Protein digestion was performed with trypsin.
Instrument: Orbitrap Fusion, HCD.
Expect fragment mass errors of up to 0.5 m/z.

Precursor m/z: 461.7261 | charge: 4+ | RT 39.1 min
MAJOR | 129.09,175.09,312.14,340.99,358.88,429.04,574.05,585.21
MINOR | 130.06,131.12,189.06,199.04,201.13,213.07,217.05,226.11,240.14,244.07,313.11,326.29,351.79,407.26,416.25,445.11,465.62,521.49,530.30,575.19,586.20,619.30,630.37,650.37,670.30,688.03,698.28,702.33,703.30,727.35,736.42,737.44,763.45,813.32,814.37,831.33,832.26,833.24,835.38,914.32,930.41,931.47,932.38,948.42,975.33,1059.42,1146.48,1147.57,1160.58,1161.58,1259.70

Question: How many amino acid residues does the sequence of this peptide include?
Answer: 15 residues long.

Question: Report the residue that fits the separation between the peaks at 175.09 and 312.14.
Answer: Gap 137.05: histidine (H), residue mass 137.06.

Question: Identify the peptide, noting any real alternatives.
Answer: [Acetyl]-SDKPDLSEVEKFDHR
Est. probability: 99%

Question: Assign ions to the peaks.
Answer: 175.09 [y1], 217.05 [a2], 312.14 [y2], 351.79 [y5^2], 416.25 [y6^2], 465.62 [y7^2], 530.30 [y8^2], 574.05 [y9^2 or y4], 585.21 [b5], 586.20 [b5+i], 630.37 [y10^2], 670.30 [a6], 688.03 [y11^2], 698.28 [b6], 702.33 [y5], 703.30 [y5+i], 727.35 [y12-H2O^2], 736.42 [y12^2], 813.32 [y6-H2O], 831.33 [y6], 832.26 [y6+i], 835.38 [b14^2], 914.32 [b8], 930.41 [y7], 931.47 [y7+i], 1059.42 [y8], 1146.48 [y9], 1147.57 [y9+i], 1259.70 [y10]

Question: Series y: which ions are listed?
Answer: y1, y2, y5, y6, y7, y8, y9, y10, y11 and y12.

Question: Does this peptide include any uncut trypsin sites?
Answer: 1, located after K11.

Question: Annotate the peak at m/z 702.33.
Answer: m/z 702.33 is assigned as y5, that is, the last 5 residues (KFDHR), charge 1+.